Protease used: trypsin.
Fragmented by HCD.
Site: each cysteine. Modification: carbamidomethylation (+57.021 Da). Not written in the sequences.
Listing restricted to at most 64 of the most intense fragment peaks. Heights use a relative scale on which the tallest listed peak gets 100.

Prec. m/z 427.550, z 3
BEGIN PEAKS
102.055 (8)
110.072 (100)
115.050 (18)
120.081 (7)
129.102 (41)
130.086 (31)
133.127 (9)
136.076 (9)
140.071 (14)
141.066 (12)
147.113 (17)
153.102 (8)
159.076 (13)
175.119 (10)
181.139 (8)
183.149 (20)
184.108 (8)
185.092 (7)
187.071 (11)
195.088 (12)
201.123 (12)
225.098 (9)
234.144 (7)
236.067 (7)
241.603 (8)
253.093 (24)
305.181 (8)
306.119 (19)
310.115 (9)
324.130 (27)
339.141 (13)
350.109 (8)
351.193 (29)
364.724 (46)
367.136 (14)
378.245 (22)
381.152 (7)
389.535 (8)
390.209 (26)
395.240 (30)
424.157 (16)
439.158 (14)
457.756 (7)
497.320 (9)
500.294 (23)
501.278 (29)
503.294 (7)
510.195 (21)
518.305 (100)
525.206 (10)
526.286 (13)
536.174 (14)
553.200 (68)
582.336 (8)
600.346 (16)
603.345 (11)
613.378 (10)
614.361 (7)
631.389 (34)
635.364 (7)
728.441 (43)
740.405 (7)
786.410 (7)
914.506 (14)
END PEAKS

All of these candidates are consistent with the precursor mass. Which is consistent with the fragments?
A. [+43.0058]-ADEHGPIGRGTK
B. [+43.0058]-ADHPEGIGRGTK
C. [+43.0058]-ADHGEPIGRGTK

Answer: C
For the b and y ions, the match counts are 9 for A, 9 for B and 13 for C.

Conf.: 0.99
Interpreted peaks: 102.055 [imm(E)] | 110.072 [imm(H)] | 115.050 [b1] | 129.102 [y1-H2O] | 130.086 [y1-NH3] | 141.066 [internal GT-H2O] | 147.113 [y1] | 159.076 [internal GT] | 187.071 [internal GE] | 195.088 [internal HG] | 225.098 [internal DH-CO] | 253.093 [internal DH] | 305.181 [y3] | 306.119 [internal HGE-H2O] | 310.115 [internal DHG] | 324.130 [internal HGE] | 339.141 [a3] | 351.193 [y10(3+)] | 364.724 [y7(2+)] | 367.136 [b3] | 389.535 [y11(3+)] | 424.157 [b4] | 439.158 [internal DHGE] | 457.756 [y9(2+)] | 500.294 [y5-H2O] | 501.278 [y5-NH3] | 518.305 [y5] | 525.206 [a5] | 526.286 [y10(2+)] | 553.200 [b5] | 582.336 [internal PIGRGT] | 613.378 [y6-H2O] | 614.361 [y6-NH3] | 631.389 [y6] | 728.441 [y7] | 914.506 [y9]